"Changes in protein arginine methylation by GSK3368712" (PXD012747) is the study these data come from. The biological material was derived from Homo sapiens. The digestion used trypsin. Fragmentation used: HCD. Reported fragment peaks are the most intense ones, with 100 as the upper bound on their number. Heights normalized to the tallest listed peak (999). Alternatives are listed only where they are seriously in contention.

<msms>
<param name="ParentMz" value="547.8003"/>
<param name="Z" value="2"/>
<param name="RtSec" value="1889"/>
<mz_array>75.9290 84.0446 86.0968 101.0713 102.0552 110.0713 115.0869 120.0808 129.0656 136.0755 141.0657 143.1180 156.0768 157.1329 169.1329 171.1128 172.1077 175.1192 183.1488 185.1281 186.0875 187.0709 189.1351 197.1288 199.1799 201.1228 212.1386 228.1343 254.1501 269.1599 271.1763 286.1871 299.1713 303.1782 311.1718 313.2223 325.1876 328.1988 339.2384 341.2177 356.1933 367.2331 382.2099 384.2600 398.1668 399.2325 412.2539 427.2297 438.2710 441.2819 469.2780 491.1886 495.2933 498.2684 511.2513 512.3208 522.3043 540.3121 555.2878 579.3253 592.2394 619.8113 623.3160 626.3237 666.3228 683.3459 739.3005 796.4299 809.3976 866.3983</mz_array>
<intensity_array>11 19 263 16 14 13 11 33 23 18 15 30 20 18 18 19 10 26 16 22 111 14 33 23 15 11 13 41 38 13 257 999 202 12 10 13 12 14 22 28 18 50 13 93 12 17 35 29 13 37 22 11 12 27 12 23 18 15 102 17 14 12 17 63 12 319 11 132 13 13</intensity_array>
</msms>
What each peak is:
y1 +R(+14.02) 189.1351
y2 +P 286.1871
y4 +PD 498.2684
y5 +G 555.2878
y6 +A 626.3237
y7 +G 683.3459
y8 +L 796.4299
b2 +AG 129.0656
b3 +G 186.0875
b4 +L 299.1713
b5 +L 412.2539
b6 +G 469.2780
b7 +A 540.3121
y1-NH3 172.1077
y2-NH3 269.1599
y7-NH3 666.3228
b7-H2O 522.3043
b8-H2O 579.3253
a2 101.0713
a4 271.1763
a5 384.2600
a6 441.2819
a7 512.3208
int. GL-CO 143.1180
int. GL 171.1128
int. GGL 228.1343
int. GGLL 341.2177
imm(L/I) 86.0968
Candidate: AGGLLGAGPDPR(+14.02) (near certain, 99%)
PTMs: methylation on R12
Theoretical neutral mass: 1093.5880 Da
Mass error: -1.8 ppm
Precursor neutral mass: 1093.586 Da
Stretches of unproven order: A1-G2, P9-D10